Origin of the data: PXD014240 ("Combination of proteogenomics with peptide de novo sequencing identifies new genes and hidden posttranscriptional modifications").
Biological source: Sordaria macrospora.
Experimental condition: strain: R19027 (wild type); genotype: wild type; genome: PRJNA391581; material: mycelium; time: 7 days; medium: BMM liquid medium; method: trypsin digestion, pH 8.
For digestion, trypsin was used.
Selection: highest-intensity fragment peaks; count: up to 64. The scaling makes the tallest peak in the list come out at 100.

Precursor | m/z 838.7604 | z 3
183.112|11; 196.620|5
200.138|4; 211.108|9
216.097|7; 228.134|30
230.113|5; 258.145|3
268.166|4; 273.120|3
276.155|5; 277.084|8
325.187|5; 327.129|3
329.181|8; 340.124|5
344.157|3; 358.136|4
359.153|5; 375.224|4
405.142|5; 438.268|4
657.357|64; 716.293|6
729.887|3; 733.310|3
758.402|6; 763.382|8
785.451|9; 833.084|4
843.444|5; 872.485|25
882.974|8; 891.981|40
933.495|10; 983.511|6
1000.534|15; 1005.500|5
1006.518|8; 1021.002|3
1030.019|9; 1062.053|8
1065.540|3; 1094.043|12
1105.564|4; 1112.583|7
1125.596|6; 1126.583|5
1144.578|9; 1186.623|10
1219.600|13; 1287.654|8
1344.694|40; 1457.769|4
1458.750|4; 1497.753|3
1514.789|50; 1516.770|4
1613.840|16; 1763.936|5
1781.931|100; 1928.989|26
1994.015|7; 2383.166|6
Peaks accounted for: a2 200.138; b2-NH3 211.108; int NT 216.097; b2 228.134; int TGA 230.113; y2-H2O 258.145; int PAV 268.166; int NTG 273.120; y2 276.155; int EM(ox) 277.084; int PAVG 325.187; b3 329.181; int NTGA 344.157; int TGAE 359.153; y3 375.224; int GAEM(ox) 405.142; int PAVGL 438.268; y6 657.357; b7-NH3 716.293; b7 733.310; y7 785.451; precursor-NH3+++ 833.084; y8 872.485; y17-NH3++ 882.974; y9-NH3 983.511; y9 1000.534; y19-NH3++ 1021.002; y10 1186.623; y11 1287.654; y12 1344.694; y13 1457.769; y14-NH3 1497.753; y14 1514.789; y15 1613.840; y17-H2O 1763.936; y17 1781.931; y18 1928.989; b20-H2O 1994.015; y23-H2O 2383.166
Shortlist:
1. LNTGAEM(ox)PAVGLGTWQSKPGQVEK (high)
Modifications: oxidation on M7
Chemical formula: C109H176N30O36S
Theoretical neutral mass: 2513.2584 Da
Precursor mass error: +0.4 ppm
Matched intensity: 73%
Cleavages seen: 16 of 23
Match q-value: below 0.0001
Source protein: NADP-dependent oxidoreductase domain-containing protein (SMACR_01090, A0A8S8ZGU4)
Species: Sordaria macrospora
Observed mass: 2513.259 Da